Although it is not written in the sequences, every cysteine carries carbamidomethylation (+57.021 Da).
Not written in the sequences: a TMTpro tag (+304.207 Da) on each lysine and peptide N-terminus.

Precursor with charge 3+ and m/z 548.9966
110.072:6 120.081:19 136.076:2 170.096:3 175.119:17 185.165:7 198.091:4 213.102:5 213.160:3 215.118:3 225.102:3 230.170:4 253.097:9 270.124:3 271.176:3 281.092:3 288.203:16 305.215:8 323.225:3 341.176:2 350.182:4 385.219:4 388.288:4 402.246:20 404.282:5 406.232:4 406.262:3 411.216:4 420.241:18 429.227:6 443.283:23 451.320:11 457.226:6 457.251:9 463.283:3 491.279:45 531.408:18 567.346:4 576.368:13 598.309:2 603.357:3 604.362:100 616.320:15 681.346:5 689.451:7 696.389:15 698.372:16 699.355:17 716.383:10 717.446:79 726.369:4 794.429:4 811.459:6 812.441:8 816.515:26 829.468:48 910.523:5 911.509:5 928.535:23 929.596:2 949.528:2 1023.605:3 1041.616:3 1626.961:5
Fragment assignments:
- y1, 175.119
- internal LV-CO, 185.165
- internal LV, 213.160
- y2-NH3, 271.176
- y2, 288.203
- cleaved tag, 305.215
- y5-NH3++, 350.182
- y3-NH3, 385.219
- y3, 402.246
- b1, 420.241
- a2, 463.283
- b2, 491.279
- a3, 576.368
- b3, 604.362
- a4, 689.451
- y5-NH3, 699.355
- y5, 716.383
- b4, 717.446
- y6-NH3, 812.441
- b5, 816.515
- y6, 829.468
- y7-NH3, 911.509
- y7, 928.535
- b6, 929.596
- y8, 1041.616
Potential peptides:
  DALLVIQWNIR (99%)
Mods: only the fixed ones
Elemental formula: C70[13C]7H126N18[15N]2O19
Mass error: -0.2 ppm
Intensity explained: 66%
Cleavages seen: 9 of 10
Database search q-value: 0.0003
Protein: Myosin heavy chain, cardiac muscle isoform isoform X3 (LOC103050634, A0A9F2QWV4)
Protein's organism: Python bivittatus
Stretches of unproven order: Q7-W8

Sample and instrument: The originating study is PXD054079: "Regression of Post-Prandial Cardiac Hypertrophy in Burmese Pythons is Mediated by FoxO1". Sample from Python bivittatus. The protein sample was treated with trypsin for digestion. The spectra were recorded on Q Exactive HF-X. Multiply charged fragments may be listed at their singly charged m/z, since the data were charge-deconvoluted.